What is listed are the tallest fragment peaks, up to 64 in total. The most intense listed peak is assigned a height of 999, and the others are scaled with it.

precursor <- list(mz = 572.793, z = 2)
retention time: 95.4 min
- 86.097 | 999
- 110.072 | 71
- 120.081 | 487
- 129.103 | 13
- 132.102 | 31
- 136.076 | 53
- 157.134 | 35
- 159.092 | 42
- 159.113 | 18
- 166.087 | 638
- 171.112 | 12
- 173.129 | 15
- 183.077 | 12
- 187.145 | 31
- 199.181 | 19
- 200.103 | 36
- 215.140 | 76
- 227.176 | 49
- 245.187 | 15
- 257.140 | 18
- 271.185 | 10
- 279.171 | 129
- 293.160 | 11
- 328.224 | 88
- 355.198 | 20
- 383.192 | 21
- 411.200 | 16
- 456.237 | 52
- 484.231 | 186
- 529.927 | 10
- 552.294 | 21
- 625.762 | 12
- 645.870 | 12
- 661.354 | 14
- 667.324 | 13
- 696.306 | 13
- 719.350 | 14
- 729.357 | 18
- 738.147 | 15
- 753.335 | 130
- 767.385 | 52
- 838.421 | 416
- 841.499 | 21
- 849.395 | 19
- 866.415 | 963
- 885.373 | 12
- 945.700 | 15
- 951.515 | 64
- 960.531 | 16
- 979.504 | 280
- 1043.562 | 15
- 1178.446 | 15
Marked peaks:
| m/z | ion |
|---|---|
| 166.087 | y1 +F |
| 279.171 | y2 +I |
| 661.354 | y6 |
| 200.103 | b2 +AQ |
| 484.231 | b4 +FH |
| 696.306 | b6 +PD |
| 753.335 | b7 +G |
| 866.415 | b8 +L |
| 979.504 | b9 +I |
| 183.077 | b2-NH3 |
| 849.395 | b8-NH3 |
| 456.237 | a4 |
| 838.421 | a8 |
| 171.112 | int(GL) |
| 199.181 | int(LI-CO) |
| 227.176 | int(LI) |
| 383.192 | int(PDGL) |
| 86.097 | immonium L/I |
| 110.072 | immonium H |
| 120.081 | immonium F |
Peptide call: AQFHPDGLIF
Estimated probability: 99%
Monoisotopic mass: 1143.5713 Da
Matched intensity: 85%
Backbone bonds with an ion: 6 of 9
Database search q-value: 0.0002
Order taken from the database: A1-Q2, F3-H4, P5-D6

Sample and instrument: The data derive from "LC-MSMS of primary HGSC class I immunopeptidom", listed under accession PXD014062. Sample source (organism): Homo sapiens. Sample details: material: ovarian tumor tissue; clinical group: high-grade serous ovarian carcinoma; extract: MHC class I immunoprecipitated peptides (W6/32). These peptides were analyzed without prior protease digestion. Analysis was carried out on Q Exactive HF.